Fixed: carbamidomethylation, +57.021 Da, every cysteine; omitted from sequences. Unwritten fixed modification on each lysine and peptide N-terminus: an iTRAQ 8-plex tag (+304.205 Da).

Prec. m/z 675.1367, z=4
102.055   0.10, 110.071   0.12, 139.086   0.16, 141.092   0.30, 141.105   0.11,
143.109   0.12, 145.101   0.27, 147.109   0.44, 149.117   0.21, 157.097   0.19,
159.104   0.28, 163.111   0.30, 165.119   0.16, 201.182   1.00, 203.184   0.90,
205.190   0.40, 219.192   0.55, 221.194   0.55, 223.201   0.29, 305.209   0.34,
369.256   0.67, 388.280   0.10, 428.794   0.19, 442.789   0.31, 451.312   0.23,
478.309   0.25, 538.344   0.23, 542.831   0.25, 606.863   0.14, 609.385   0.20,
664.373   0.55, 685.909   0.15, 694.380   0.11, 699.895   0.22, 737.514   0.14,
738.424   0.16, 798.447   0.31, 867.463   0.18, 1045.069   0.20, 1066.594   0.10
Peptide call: KFAEQDAKEEASK (confidence 0.99)
PTMs: only the fixed ones
Elemental formula: C91[13C]28H197N29[15N]4O36
Calculated monoisotopic mass: 2696.5420 Da
Mass error: -9.0 ppm
Matched intensity: 40%
Bond coverage: 12 of 12
Source protein: peptidylprolyl isomerase (FKBP5, A0A452EN21)
Order not shown by the fragments: none
Matched peaks: b1 2+ (369.256), b6 2+ (664.373), whole tag (305.209), y9-H2O 2+ (798.447), b2 2+ (442.789), b3 2+ (478.309), b4 2+ (542.831), y1 (451.312), y2 (538.344), b7 2+ (699.895), b10 2+ (1045.069), y3 (609.385), y5 (867.463), y4 (738.424), y7 2+ (685.909), b1 (737.514), b5 2+ (606.863), imm E (102.055)

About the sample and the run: The sample was obtained from Capra hircus. Recorded for this sample: strain: Anhui white goat; material: ovary; itraq mix: prepubertal and pubertal ovaries. Protease for the digest: trypsin. Acquired on Q Exactive HF.